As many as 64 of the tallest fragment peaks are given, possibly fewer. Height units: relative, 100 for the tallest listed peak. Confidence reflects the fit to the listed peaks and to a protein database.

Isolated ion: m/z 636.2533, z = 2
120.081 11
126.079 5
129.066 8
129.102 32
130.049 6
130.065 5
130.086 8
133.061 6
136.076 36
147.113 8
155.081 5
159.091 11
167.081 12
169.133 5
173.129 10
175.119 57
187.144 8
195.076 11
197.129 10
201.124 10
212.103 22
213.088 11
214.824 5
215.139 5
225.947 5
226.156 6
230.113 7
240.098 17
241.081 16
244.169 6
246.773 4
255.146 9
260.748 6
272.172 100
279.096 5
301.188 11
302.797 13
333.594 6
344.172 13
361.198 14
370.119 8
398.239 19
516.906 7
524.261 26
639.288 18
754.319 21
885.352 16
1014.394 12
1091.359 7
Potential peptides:
1) QEEMDDYWR (confidence 0.99)
Modified residues: none
Bonds covered: 7 of 8
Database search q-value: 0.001
Protein match: adenosine deaminase (AFUA_3G15090, Q4WZ26)
Protein positions: 76-84
Measured neutral mass: 1270.492 Da
Order taken from the database: Q1-E2
Peaks accounted for: 175.119 y1; 361.198 y2; 524.261 y3; 639.288 y4; 754.319 y5; 885.352 y6; 1014.394 y7; 344.172 y2-NH3; 240.098 b2-H2O; 241.081 b2-NH3; 370.119 b3-NH3; 230.113 a2; 136.076 Y immonium; 159.091 W immonium

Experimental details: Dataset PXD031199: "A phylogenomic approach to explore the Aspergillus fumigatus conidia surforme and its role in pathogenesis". The sample: material: conidial surface peptides (trypsin shaving); medium: potato dextrose agar. Digestion: trypsin. Acquired on Q Exactive HF.